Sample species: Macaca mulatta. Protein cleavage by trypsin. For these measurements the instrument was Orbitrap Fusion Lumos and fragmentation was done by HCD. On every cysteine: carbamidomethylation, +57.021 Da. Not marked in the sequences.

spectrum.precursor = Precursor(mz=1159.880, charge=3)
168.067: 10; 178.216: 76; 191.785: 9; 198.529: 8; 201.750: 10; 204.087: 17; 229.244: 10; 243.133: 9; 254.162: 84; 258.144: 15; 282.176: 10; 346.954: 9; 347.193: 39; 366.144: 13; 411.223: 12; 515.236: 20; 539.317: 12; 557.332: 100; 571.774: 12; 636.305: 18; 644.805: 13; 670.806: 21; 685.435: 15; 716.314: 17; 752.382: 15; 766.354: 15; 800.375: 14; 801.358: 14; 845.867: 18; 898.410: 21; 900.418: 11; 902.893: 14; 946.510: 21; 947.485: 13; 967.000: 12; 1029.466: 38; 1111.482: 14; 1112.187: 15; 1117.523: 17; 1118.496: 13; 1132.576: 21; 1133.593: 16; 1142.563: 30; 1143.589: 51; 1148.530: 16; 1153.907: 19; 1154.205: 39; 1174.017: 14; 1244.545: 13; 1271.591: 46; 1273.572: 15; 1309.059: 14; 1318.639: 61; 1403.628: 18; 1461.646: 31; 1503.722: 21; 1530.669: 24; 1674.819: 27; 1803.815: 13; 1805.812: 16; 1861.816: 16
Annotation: 243.133: internal LE, 254.162: b_2, 258.144: y_2-H2O, 347.193: y_3, 411.223: internal PIAE, 515.236: b_9^2, 539.317: y_5-H2O, 557.332: y_5, 571.774: b_10^2, 636.305: b_11^2, 685.435: y_6, 716.314: b_12^2, 752.382: y_13^2, 845.867: b_14^2, 898.410: b_8, 946.510: y_8, 1029.466: b_9, 1132.576: y_9, 1142.563: b_10, 1154.205: precursor-NH3^3, 1271.591: b_11, 1318.639: y_11, 1530.669: b_13, 1674.819: y_15, 1803.815: b_15
Best match: RPHETGGYMLECVCLGNGKGEWTCKPIAEK, near certain, 99%
Modifications: only the fixed ones; Calculated mass: 3476.6098 Da; Matched intensity: 54%; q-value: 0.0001; Precursor neutral mass: 3476.618 Da